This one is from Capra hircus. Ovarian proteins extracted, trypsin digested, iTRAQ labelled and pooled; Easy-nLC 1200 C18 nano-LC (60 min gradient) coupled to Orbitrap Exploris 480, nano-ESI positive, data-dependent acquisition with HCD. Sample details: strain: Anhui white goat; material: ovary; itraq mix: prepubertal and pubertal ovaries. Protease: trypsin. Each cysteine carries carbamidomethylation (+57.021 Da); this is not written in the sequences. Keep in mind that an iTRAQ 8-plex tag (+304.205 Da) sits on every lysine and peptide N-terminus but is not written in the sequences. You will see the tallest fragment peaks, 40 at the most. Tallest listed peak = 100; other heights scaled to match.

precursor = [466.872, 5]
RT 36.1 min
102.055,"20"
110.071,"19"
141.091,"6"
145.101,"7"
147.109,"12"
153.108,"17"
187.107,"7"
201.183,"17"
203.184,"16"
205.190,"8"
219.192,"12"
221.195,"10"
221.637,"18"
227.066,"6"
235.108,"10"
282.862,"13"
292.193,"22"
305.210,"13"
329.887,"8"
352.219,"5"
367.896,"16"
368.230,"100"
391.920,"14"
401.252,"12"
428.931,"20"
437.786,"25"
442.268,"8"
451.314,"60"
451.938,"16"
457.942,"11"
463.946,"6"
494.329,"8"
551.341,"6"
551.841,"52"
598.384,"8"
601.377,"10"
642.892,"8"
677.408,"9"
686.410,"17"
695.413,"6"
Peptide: HKLDVTSVEDFK (prob. 98%)
Modifications: only the fixed ones; Elemental formula: C84[13C]21H172N25[15N]3O30; Share of listed intensity explained: 65%; Bonds covered: 8 of 11; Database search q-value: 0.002; Source protein: T-complex protein 1 subunit epsilon (CCT5, A0A452F3U3)
Peaks accounted for: {"102.055": "E immonium", "110.071": "H immonium", "187.107": "internal SV", "221.637": "b1^2+", "292.193": "b2^3+", "305.210": "intact tag", "329.887": "b3^3+", "368.230": "b4^3+", "401.252": "b5^3+", "437.786": "b2^2+", "442.268": "b1", "451.314": "y1", "463.946": "b7^3+", "494.329": "b3^2+", "551.841": "b4^2+", "598.384": "y2", "601.377": "b5^2+", "642.892": "b6-18^2+", "686.410": "b7-18^2+", "695.413": "b7^2+"}